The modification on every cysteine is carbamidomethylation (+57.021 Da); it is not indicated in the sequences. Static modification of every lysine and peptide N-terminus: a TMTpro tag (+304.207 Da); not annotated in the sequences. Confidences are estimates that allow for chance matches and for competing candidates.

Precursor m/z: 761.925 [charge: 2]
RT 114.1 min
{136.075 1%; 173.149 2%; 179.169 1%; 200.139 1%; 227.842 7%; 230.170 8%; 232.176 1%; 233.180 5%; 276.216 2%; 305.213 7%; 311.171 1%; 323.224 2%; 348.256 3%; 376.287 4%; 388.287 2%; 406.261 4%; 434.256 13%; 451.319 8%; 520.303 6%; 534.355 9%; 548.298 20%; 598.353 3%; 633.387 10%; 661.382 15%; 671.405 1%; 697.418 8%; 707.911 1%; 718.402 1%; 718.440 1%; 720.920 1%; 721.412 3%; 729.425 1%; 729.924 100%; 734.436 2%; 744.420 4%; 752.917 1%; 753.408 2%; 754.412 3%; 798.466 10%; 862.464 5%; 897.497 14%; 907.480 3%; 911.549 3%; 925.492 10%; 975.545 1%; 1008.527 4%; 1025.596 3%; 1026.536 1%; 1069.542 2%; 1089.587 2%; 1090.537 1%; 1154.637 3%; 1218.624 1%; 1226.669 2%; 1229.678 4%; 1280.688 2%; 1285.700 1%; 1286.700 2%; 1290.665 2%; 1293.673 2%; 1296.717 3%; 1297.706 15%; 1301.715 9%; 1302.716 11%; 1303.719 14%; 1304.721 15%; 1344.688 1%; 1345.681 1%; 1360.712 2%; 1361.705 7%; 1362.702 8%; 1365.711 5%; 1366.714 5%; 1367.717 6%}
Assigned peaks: 451.319 [y1 +K] | 598.353 [y2 +M(ox)] | 862.464 [y4 +TY] | 975.545 [y5 +I] | 1089.587 [y6 +N] | 434.256 [b1 +E] | 548.298 [b2 +N] | 661.382 [b3 +I] | 925.492 [b5 +TY] | 534.355 [y2-CH4SO] | 697.418 [y3-CH4SO] | 798.466 [y4-CH4SO] | 911.549 [y5-CH4SO] | 1025.596 [y6-CH4SO] | 744.420 [b4-H2O] | 907.480 [b5-H2O] | 1008.527 [b6-CH4SO] | 406.261 [a1] | 520.303 [a2] | 633.387 [a3] | 897.497 [a5] | 729.924 [prec-CH4SO²⁺] | 752.917 [prec-H2O²⁺] | 753.408 [prec-NH3²⁺] | 136.075 [imm Y] | 305.213 [whole tag]
Candidate sequences:
1. ENITYM(ox)K - 99%
Chemical formula: C55[13C]14H113N11[15N]4O20S; Intensity explained: 60%; Bonds covered: 5 of 6; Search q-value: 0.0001; From protein: LINE-1 type transposase domain-containing protein 1 (L1TD1, Q5T7N2); Position in protein: 20-26; Observed mass: 1521.835 Da

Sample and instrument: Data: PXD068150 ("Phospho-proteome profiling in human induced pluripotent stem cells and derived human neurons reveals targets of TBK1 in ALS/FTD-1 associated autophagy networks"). Species of origin: Homo sapiens. Digestion enzyme: trypsin. Spectra were acquired by HCD fragmentation.